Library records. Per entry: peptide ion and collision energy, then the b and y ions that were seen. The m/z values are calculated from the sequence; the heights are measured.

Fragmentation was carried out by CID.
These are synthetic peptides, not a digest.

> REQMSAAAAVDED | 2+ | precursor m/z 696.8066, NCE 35
1015.4990 = 100 "b10"
630.2879 = 63 "b12²⁺"
916.4305 = 44 "b9"
845.3934 = 41 "b8"
548.2198 = 29 "y5"
508.2531 = 28 "b10²⁺"
774.3563 = 27 "b7"
378.1143 = 26 "y3"
619.2570 = 25 "y6"
458.7189 = 23 "b9²⁺"
1130.5259 = 17 "b11"
477.1827 = 16 "y4"
632.2820 = 8 "b5"
263.0874 = 6 "y2"
545.2501 = 5 "b4"
423.2003 = 4 "b8²⁺"
565.7666 = 4 "b11²⁺"
761.3312 = 4 "y8"
703.3192 = 3 "b6"

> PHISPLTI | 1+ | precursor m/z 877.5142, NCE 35
746.4196 = 100 "b7"
435.2350 = 71 "b4"
645.3719 = 62 "b6"
530.3184 = 47 "y5"
443.2864 = 46 "y4"
348.2030 = 36 "b3"
780.4614 = 19 "y7"
643.4025 = 14 "y6"
532.2878 = 13 "b5"
346.2336 = 2 "y3"

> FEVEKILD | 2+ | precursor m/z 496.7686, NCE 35
716.4189 = 100 "y6"
277.1183 = 61 "b2"
617.3505 = 25 "y5"
488.3079 = 18 "y4"
859.4924 = 17 "b7"
746.4083 = 15 "b6"
430.2498 = 14 "b7²⁺"
376.1867 = 9 "b3"
247.1288 = 5 "y2"
845.4615 = 5 "y7"
423.2344 = 3 "y7²⁺"
505.2293 = 3 "b4"
358.7131 = 2 "y6²⁺"
633.3243 = 2 "b5"
360.2129 = 1 "y3"

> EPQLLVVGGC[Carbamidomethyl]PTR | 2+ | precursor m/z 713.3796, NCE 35
647.2930 = 100 "y6"
746.3614 = 80 "y7"
845.4298 = 55 "y8"
590.2715 = 33 "y5"
648.8583 = 25 "y12²⁺"
958.5139 = 20 "y9"
373.2194 = 17 "y3"
680.3978 = 17 "b6"
779.4662 = 13 "b7"
533.2501 = 12 "y4"
600.3319 = 8 "y11²⁺"
836.4876 = 8 "b8"
581.3293 = 7 "b5"
893.5091 = 5 "b9"
1053.5398 = 5 "b10"
1071.5979 = 4 "y10"
373.6843 = 3 "y7²⁺"
468.2453 = 3 "b4"
1251.6401 = 3 "b12"
355.1612 = 2 "b3"
423.2185 = 2 "y8²⁺"
1150.5925 = 2 "b11"
1199.6565 = 2 "y11"
536.3026 = 1 "y10²⁺"
1296.7092 = 1 "y12"